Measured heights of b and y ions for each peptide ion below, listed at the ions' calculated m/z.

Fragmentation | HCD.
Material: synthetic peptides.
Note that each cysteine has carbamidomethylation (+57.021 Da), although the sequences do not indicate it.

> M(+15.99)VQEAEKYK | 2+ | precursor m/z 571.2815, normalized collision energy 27
895.452 = 100 = y7
767.393 = 47 = y6
247.111 = 29 = b2
147.113 = 22 = y1
638.351 = 21 = y5
704.292 = 21 = b6
375.170 = 19 = b3
994.520 = 16 = y8
995.450 = 16 = b8
310.176 = 15 = y2
438.271 = 12 = y3
567.314 = 12 = y4
504.212 = 9 = b4

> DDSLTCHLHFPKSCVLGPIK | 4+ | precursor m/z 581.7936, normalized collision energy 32
631.999 = 100 = y16+++
231.061 = 73 = b2
698.704 = 56 = y18+++
147.113 = 52 = y1
549.821 = 42 = y10++
669.694 = 33 = y17+++
816.956 = 32 = y14++
1098.634 = 30 = y10
873.486 = 29 = y8
414.271 = 28 = y4
598.316 = 28 = y15+++
623.355 = 28 = y11++
318.093 = 26 = b3
947.495 = 21 = y16++
691.884 = 18 = y12++
527.355 = 16 = y5
896.971 = 15 = y15++
748.426 = 14 = y13++
357.250 = 10 = y3
544.973 = 10 = y14+++
260.197 = 9 = y2
769.856 = 9 = b13++
1001.581 = 8 = y9
626.424 = 7 = y6
984.459 = 6 = b17++

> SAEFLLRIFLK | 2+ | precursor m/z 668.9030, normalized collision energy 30
147.113 = 100 = y1
1190.693 = 76 = b10
1077.609 = 71 = b9
1049.687 = 57 = y8
589.868 = 56 = y9++
260.197 = 51 = y2
159.076 = 45 = b2
288.119 = 43 = b3
930.541 = 43 = b8
525.347 = 41 = y8++
789.535 = 40 = y6
902.619 = 40 = y7
407.265 = 21 = y3
409.232 = 12 = b7++

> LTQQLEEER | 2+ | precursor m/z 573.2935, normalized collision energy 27
562.247 = 100 = y4
803.389 = 99 = y6
675.331 = 96 = y5
931.448 = 81 = y7
466.228 = 68 = y7++
215.139 = 61 = b2
516.751 = 54 = y8++
433.204 = 48 = y3
304.162 = 36 = y2
471.256 = 26 = b4
1032.496 = 25 = y8
175.119 = 16 = y1
343.198 = 10 = b3
584.340 = 10 = b5
338.169 = 6 = y5++
402.198 = 3 = y6++
713.383 = 3 = b6

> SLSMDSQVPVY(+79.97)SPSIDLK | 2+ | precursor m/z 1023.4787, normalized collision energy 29
1198.576 = 100 = y10
848.382 = 12 = b8
1297.644 = 12 = y11
672.393 = 10 = y6
749.313 = 6 = b7
759.425 = 6 = y7
1002.454 = 6 = y8
534.223 = 5 = b5
288.155 = 4 = b3
599.791 = 4 = y10++
375.224 = 2 = y3
1101.523 = 2 = y9
201.123 = 1 = b2

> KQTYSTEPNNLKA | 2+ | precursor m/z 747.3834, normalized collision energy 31
656.373 = 100 = y6
1237.606 = 86 = y11
838.394 = 83 = b7
218.150 = 78 = y2
1276.617 = 56 = b11
973.495 = 44 = y9
1136.558 = 41 = y10
1163.533 = 34 = b10
257.161 = 31 = b2
1049.490 = 22 = b9
1365.664 = 22 = y12
582.270 = 20 = b10++
886.463 = 20 = y8
331.234 = 17 = y3
358.208 = 17 = b3
521.272 = 17 = b4
785.415 = 14 = y7
608.304 = 10 = b5
638.812 = 10 = b11++
709.352 = 10 = b6
445.277 = 8 = y4
559.320 = 5 = y5
683.336 = 5 = y12++
525.249 = 3 = b9++
568.783 = 3 = y10++
702.859 = 3 = b12++
468.227 = 2 = b8++

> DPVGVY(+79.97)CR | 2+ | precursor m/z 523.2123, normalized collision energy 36
734.269 = 100 = y5
213.087 = 23 = b2
578.179 = 18 = y3
677.248 = 12 = y4
175.119 = 8 = y1
312.155 = 6 = b3
335.150 = 4 = y2
369.177 = 4 = b4
465.699 = 2 = y7++

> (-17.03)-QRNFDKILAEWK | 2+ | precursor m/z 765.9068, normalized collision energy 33
333.192 = 100 = y2
644.279 = 84 = b5
1198.621 = 67 = b10
147.113 = 35 = y1
533.272 = 27 = y4
772.374 = 27 = b6
1069.579 = 25 = b9
885.458 = 22 = b7
998.542 = 21 = b8
646.356 = 18 = y5
462.235 = 15 = y3
268.140 = 14 = b2
692.854 = 13 = b11++
887.535 = 13 = y7
599.814 = 11 = b10++
443.233 = 8 = b7++
1384.701 = 8 = b11
759.440 = 7 = y6
1002.562 = 7 = y8
382.183 = 6 = b3
499.775 = 6 = b8++
535.293 = 3 = b9++
1263.673 = 3 = y10
1149.630 = 2 = y9

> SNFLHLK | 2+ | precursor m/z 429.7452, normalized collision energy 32
202.082 = 100 = b2
657.408 = 86 = y5
397.256 = 71 = y3
510.340 = 56 = y4
147.113 = 55 = y1
260.197 = 54 = y2
349.151 = 17 = b3
771.451 = 12 = y6
329.208 = 9 = y5++
599.294 = 8 = b5
386.229 = 7 = y6++
300.150 = 3 = b5++